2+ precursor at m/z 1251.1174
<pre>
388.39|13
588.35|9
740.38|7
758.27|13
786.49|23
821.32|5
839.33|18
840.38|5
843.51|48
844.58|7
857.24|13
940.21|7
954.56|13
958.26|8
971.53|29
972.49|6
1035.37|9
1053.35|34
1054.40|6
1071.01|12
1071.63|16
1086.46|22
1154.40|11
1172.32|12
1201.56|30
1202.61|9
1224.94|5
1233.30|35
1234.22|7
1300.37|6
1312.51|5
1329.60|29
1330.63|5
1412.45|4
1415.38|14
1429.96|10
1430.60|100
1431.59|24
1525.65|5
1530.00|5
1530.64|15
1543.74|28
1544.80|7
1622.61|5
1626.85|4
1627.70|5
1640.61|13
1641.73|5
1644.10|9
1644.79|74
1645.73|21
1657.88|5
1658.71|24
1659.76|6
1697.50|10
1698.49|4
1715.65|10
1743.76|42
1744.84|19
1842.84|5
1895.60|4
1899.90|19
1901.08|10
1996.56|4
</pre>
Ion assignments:
- y3 +NVR, 388.39
- y5 +TV, 588.35
- y7 +PT, 786.49
- y8 +G, 843.51
- y9 +Q, 971.53
- y10 +D, 1086.46
- y11 +D, 1201.56
- y12 +Q, 1329.60
- y13 +T, 1430.60
- y14 +L, 1543.74
- y15 +T, 1644.79
- y16 +V, 1743.76
- y17 +V, 1842.84
- y18 +G, 1899.90
- b8, 758.27
- b9 +V, 857.24
- b10 +T, 958.26
- b11 +L, 1071.63
- b15, 1530.64
- b16 +Q, 1658.71
- b17 +G, 1715.65
- y9-NH3, 954.56
- y12-NH3, 1312.51
- y13-H2O, 1412.45
- y14-H2O, 1525.65
- y15-H2O, 1626.85
- y15-NH3, 1627.70
- b8-H2O, 740.38
- b9-H2O, 839.33
- b11-H2O, 1053.35
- b12-H2O, 1154.40
- b16-H2O, 1640.61
- y22++ or b12, 1172.32
- y8 M+1, 844.58
- y9 M+1, 972.49
- y11 M+1, 1202.61
- y12 M+1, 1330.63
- y13 M+1, 1431.59
- y14 M+1, 1544.80
- y15 M+1, 1645.73
- b16 M+1, 1659.76
- y16 M+1, 1744.84
- y18 M+1, 1901.08
Candidates:
  GTSQVEGVVTLTQDDQGPTTVNVR, probability 0.99
Formula: C103H173N31O41 | Calculated monoisotopic mass: 2500.2405 Da | Precursor error: -8.1 ppm | Stretches of unproven order: G1-E6, P18-T19, T20-V21, N22-R24

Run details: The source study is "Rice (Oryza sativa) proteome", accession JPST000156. This sample is of Oryza sativa origin. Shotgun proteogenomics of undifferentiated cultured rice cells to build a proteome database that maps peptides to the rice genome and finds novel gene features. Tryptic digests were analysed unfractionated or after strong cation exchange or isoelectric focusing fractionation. Enzyme: trypsin. These spectra were measured on LTQ Orbitrap. Low-resolution MS/MS; allow 0.5 m/z on fragment masses.